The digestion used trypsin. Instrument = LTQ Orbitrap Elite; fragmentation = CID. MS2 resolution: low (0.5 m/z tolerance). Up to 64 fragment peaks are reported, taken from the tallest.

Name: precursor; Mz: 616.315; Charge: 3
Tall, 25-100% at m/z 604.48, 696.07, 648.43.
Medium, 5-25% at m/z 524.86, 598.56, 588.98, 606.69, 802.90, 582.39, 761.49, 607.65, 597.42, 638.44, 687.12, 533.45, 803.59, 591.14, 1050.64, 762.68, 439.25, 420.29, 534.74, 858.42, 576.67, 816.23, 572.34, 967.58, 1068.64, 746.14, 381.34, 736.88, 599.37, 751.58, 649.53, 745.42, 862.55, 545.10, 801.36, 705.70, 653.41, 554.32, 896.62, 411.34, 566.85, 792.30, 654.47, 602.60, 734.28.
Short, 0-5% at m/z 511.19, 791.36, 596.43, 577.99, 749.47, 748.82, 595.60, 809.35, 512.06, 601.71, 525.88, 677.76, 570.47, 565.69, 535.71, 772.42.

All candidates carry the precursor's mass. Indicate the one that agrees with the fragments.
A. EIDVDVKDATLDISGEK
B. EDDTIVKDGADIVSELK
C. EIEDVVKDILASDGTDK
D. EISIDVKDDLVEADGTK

A, i.e. EIDVDVKDATLDISGEK. Matched b and y fragment ions: 13 for A, 2 for B, 4 for C and 3 for D.

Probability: 99%
Identified fragments:
420.29,y4
439.25,b4-H2O
524.86,y10 2+
533.45,y5
554.32,b5-H2O
572.34,b5
588.98,y11 2+
638.44,y12 2+
648.43,y6
649.53,y6 iso1
653.41,b6-H2O
687.12,y13-H2O 2+
696.07,y13 2+
761.49,y7
762.68,y7 iso1
802.90,y15 2+
862.55,y8